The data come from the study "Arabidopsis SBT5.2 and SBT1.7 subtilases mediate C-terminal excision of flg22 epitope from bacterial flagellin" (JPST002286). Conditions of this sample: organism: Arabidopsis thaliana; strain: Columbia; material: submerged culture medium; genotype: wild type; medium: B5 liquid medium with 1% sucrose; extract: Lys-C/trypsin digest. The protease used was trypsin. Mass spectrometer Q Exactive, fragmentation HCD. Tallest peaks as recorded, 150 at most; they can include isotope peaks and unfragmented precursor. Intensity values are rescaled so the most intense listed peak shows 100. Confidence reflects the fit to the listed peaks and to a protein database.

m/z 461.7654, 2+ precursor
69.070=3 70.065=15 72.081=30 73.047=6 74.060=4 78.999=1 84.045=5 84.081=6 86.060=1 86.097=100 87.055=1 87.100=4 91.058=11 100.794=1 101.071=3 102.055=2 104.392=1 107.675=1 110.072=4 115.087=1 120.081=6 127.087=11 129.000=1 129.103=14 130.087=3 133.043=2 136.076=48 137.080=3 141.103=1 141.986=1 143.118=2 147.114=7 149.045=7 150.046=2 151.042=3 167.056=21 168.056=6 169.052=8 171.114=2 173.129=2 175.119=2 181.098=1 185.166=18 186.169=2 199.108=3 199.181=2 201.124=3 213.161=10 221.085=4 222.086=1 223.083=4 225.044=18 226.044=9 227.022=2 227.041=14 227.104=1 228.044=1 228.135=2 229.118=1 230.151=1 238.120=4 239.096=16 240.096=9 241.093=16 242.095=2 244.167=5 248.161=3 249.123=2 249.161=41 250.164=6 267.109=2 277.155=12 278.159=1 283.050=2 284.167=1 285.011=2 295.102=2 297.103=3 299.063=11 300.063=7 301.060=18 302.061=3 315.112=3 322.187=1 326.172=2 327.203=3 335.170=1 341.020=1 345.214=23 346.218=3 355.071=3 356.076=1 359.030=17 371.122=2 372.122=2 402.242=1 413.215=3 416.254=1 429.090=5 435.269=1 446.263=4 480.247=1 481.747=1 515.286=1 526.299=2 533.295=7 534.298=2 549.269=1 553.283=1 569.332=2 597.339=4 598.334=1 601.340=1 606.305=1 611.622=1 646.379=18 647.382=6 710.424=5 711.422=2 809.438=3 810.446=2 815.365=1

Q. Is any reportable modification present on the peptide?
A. Nope.

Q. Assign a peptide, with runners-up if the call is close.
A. IYLSTPTK
Conf.: 99%

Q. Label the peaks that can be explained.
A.
- y1 +K, 147.114
- y2 +T, 248.161
- y3 +P, 345.214
- y4 +T, 446.263
- y5 +S, 533.295
- y6 +L, 646.379
- y7 +Y, 809.438
- b2 +IY, 277.155
- y1-H2O, 129.103
- y1-NH3, 130.087
- y2-H2O, 230.151
- y3-H2O, 327.203
- y5-H2O, 515.286
- a2, 249.161
- internal TP-CO, 171.114
- internal LS-CO, 173.129
- internal TP-H2O, 181.098
- internal TP, 199.108
- internal LS, 201.124
- Imm-P, 70.065
- Imm-T, 74.060
- Imm-K-NH3, 84.081
- Imm-L/I, 86.097
- Imm-Y, 136.076
- Imm-L/I isotope, 87.100
- Imm-Y isotope, 137.080
- a2 isotope, 250.164
- b2 isotope, 278.159
- y3 isotope, 346.218
- y5 isotope, 534.298
- y6 isotope, 647.382
- y7 isotope, 810.446
Probably co-isolated: VLIALHEK (2+, m/z 461.79): b2 213.161, y3 413.215, y4 526.299, y5 597.339, y6 710.424